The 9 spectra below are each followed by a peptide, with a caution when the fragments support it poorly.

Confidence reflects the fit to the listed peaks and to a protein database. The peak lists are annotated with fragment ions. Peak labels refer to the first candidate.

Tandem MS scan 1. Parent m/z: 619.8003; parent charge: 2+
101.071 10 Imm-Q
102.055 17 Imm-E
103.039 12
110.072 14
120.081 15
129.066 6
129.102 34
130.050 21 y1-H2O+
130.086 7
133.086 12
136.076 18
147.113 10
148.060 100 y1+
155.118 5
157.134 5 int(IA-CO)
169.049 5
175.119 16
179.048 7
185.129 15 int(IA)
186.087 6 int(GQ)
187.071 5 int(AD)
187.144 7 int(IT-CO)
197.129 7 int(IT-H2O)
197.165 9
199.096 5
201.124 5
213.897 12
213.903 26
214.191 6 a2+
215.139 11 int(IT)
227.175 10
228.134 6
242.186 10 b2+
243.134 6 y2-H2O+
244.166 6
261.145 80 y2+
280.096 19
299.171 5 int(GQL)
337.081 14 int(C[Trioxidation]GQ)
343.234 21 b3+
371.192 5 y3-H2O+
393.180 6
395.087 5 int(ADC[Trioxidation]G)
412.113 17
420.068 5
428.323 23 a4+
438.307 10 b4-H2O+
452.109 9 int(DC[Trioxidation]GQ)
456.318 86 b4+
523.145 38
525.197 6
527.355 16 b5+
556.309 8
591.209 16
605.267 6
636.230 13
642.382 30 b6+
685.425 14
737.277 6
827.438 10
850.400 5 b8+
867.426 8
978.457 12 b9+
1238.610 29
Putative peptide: KITIADC[Trioxidation]GQLE
Certainty: good
Alternatives: nothing close

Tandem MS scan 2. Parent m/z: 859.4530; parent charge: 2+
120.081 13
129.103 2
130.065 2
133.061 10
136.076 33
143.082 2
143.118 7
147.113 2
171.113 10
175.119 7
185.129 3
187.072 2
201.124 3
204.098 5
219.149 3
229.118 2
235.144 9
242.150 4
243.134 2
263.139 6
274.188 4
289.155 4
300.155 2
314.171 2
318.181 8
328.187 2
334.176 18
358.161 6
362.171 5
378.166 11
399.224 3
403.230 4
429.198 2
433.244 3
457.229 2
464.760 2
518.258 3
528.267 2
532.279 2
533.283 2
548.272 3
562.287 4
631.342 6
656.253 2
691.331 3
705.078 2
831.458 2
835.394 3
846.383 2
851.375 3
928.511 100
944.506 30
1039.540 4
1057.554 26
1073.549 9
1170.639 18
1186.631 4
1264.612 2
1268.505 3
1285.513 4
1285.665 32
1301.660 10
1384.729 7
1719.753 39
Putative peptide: unidentified

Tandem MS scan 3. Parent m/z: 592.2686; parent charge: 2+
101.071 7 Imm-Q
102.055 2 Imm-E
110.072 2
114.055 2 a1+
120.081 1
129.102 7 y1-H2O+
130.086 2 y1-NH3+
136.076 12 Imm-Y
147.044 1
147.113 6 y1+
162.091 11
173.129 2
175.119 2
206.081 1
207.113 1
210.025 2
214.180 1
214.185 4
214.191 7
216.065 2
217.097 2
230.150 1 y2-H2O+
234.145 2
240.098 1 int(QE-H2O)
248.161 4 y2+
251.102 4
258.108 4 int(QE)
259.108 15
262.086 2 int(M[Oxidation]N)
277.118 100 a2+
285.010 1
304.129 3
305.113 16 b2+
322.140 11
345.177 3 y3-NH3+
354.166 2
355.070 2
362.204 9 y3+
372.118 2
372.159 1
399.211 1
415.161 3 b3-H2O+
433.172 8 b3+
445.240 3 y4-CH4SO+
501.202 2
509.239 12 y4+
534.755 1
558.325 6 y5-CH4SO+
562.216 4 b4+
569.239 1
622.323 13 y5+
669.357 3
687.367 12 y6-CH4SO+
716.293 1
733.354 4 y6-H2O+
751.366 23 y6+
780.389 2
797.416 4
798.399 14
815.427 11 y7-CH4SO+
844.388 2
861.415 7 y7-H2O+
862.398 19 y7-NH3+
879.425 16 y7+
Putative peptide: [Delta:H(2)C(2)]-DYQELM[Oxidation]NTK
Certainty: fair
Alternatives: nothing close

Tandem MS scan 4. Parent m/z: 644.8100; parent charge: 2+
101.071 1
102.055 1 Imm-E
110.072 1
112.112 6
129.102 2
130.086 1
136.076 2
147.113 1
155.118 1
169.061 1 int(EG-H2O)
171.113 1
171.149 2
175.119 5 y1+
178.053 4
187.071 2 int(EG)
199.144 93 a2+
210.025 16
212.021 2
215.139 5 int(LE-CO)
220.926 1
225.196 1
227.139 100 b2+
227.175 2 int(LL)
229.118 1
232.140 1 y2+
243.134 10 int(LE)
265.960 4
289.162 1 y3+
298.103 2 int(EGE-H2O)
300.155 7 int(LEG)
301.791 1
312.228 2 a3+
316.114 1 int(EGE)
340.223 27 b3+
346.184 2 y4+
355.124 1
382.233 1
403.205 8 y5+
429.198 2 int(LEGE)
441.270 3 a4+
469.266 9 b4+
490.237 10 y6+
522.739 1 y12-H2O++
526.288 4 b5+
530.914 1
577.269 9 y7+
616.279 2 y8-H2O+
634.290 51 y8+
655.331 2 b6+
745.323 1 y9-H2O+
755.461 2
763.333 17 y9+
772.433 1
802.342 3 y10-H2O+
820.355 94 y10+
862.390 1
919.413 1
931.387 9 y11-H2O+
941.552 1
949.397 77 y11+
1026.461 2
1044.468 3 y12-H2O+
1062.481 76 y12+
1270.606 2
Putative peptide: [Delta:H(2)C(2)]-SLLEGEGSSGGGGR
Certainty: fair
Alternatives: nothing close

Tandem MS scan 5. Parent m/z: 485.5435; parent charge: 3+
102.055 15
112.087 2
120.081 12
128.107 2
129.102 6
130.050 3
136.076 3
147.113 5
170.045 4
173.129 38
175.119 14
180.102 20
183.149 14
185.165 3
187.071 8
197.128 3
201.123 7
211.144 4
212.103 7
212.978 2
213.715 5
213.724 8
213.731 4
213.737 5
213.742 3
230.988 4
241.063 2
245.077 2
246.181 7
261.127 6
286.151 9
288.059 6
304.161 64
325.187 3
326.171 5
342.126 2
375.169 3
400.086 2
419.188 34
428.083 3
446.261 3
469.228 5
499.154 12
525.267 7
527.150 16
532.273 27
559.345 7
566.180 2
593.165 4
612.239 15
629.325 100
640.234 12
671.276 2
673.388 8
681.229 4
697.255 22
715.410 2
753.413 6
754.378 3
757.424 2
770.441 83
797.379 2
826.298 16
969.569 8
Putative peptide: no confident match

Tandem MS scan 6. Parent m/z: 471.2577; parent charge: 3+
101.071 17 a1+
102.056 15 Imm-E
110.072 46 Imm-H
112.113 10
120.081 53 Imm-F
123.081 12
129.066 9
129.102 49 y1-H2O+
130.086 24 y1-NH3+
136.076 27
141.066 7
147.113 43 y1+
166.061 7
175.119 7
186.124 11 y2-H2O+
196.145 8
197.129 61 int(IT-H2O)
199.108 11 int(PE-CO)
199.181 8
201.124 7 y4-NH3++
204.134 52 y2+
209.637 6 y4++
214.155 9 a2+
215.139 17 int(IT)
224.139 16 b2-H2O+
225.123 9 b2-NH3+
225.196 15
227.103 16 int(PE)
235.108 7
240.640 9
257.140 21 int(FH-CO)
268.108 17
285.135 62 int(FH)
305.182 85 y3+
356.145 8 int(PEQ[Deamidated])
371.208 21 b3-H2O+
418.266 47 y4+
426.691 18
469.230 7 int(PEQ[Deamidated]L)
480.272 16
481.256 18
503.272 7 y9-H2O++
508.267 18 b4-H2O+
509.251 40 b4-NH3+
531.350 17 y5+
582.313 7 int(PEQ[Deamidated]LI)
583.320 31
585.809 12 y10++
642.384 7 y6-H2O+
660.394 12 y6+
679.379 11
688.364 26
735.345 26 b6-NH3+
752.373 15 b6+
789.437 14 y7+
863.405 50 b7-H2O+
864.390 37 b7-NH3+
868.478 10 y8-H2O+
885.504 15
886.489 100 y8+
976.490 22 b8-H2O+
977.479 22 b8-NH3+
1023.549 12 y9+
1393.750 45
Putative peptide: QLFHPEQ[Deamidated]LITGK
Certainty: tentative
Alternatives: QIFHPEQ[Deamidated]LITGK (tentative)
The I/L forms fit the peaks equally well.

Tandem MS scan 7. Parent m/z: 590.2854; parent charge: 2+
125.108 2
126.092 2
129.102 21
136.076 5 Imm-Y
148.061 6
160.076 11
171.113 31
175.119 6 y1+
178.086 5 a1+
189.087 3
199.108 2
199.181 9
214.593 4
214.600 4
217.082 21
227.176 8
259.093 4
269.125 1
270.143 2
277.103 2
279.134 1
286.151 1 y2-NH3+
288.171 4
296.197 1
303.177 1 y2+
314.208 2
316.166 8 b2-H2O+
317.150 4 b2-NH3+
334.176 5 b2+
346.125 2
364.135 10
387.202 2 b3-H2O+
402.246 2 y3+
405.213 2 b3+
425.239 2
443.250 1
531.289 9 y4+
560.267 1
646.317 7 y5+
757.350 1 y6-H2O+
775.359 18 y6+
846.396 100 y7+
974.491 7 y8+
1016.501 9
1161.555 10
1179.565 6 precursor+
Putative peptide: [Acetyl]-YKAEDEVQR
Certainty: good
Alternatives: nothing close

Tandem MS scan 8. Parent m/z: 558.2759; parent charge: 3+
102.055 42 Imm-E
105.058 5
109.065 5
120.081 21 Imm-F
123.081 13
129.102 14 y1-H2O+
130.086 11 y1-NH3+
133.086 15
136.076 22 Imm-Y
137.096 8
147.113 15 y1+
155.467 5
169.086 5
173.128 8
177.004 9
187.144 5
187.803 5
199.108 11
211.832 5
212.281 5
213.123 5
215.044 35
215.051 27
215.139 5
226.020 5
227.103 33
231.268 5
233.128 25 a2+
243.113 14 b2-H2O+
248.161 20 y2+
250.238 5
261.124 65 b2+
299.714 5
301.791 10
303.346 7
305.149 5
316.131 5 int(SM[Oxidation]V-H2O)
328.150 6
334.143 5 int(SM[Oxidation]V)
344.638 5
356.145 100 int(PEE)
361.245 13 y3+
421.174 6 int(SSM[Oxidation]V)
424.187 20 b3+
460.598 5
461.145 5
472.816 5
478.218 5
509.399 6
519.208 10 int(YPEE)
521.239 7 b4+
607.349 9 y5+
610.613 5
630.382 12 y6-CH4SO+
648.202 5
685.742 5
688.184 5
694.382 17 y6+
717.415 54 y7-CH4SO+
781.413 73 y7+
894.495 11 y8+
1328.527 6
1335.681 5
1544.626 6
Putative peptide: [Acetyl]-AFYPEEISSM[Oxidation]VLTK
Certainty: good
Alternatives: nothing close

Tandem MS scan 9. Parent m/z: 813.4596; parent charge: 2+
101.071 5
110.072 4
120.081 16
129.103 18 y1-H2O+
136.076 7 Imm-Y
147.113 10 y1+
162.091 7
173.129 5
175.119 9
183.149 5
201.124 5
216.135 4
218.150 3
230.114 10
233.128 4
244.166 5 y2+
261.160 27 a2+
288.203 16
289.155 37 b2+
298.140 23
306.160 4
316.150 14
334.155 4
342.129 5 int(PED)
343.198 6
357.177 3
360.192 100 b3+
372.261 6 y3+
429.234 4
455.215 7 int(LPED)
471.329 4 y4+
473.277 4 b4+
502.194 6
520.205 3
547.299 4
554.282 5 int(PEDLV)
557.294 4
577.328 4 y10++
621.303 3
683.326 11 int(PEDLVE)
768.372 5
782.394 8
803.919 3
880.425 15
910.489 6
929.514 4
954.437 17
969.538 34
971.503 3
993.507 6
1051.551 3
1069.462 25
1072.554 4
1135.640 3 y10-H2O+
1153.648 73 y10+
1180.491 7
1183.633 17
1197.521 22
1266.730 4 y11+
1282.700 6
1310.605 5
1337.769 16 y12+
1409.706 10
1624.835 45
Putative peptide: [Delta:H(2)C(2)]-VYALPEDLVEVKPK
Certainty: fair
Alternatives: nothing close

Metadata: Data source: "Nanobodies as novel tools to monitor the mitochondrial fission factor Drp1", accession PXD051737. The sample derives from Homo sapiens. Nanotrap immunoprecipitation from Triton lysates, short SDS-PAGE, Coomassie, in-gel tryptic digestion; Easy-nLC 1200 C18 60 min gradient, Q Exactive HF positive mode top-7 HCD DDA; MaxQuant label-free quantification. Proteins were proteolysed with trypsin. Acquisition was done on Q Exactive HF. Peaks come from MaxQuant's processed lists, in which most multiply charged fragments are given as 1+.